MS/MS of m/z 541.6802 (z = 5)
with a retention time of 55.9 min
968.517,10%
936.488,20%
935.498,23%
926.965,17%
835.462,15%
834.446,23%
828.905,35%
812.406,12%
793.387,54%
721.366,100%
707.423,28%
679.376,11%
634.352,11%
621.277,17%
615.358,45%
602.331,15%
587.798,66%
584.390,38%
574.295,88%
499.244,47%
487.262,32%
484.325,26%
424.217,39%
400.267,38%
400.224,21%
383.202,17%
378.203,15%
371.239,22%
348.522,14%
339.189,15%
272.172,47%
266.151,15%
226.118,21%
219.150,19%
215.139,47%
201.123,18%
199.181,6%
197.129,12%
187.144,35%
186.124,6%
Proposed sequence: RRGPDHQPVMPQADALTLFSSPQR
ID confidence: 0.90
Other possibilities: none found
Error: -0.6 ppm; Share of listed intensity explained: 55%; From protein: Zinc finger CCCH-type antiviral protein 1 (Zc3hav1, Q3UPF5); Measured neutral mass: 2703.365 Da
Assigned peaks:
| m/z | ion |
|---|---|
| 487.262 | y4 |
| 574.295 | y5 +S |
| 721.366 | y6 +F |
| 834.446 | y7 +L |
| 935.498 | y8 +T |
| 424.217 | b7²⁺ |
| 348.522 | b9³⁺ +PV |
| 587.798 | b10²⁺ +M |
| 793.387 | b14²⁺ |
| 828.905 | b15²⁺ +A |
| 383.202 | y3-NH3 |
| 926.965 | b17-H2O²⁺ |
| 187.144 | internal LT-CO |
| 197.129 | internal PV |
| 215.139 | internal LT |
| 226.118 | internal QP |

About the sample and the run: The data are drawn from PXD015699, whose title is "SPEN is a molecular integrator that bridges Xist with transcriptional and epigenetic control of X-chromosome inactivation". Sampled organism(s): Mus musculus. Recorded for this sample: material: nuclear extract; extract: GFP-trap immunoprecipitate. Digestion: trypsin. Setup: Q Exactive HF-X, HCD.